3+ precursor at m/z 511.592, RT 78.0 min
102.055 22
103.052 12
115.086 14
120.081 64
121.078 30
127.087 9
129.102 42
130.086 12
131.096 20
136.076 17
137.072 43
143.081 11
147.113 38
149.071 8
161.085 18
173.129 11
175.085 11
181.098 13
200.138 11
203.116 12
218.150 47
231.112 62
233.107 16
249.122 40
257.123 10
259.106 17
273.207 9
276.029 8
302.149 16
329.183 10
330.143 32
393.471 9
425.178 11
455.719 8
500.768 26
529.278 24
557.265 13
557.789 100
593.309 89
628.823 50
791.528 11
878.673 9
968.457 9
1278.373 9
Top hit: EFAAGGPAKDELEAK (confidence 99%)
Modifications: none
Elemental formula: C67H105N17O24
Calculated mass: 1531.7518 Da
Matched intensity: 63%
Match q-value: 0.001
Protein's organism: Physcomitrium patens
Order not shown by the fragments: E1-F2, P7-E13
Labelled peaks: 147.113 y1; 218.150 y2; 500.768 y9^2; 529.278 y10^2; 557.789 y11^2; 593.309 y12^2; 628.823 y13^2; 129.102 y1-H2O; 130.086 y1-NH3; 200.138 y2-H2O; 329.183 y3-H2O; 259.106 b2-H2O; 330.143 b3-H2O; 102.055 a1; 249.122 a2; 115.086 internal-AA-CO; 143.081 internal-AA; 257.123 internal-AAGG; 120.081 immonium F

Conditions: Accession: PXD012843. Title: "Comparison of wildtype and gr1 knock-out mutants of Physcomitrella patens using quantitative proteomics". Sample source (organism): Physcomitrium patens. Recorded for this sample: material: protonema; treatment: low light; mixed genotypes: wild type background (plastid roGFP2 sensor line) and gr1 knockout. The proteins were cleaved with trypsin. Tandem mass spectra were obtained on Q Exactive by means of HCD fragmentation.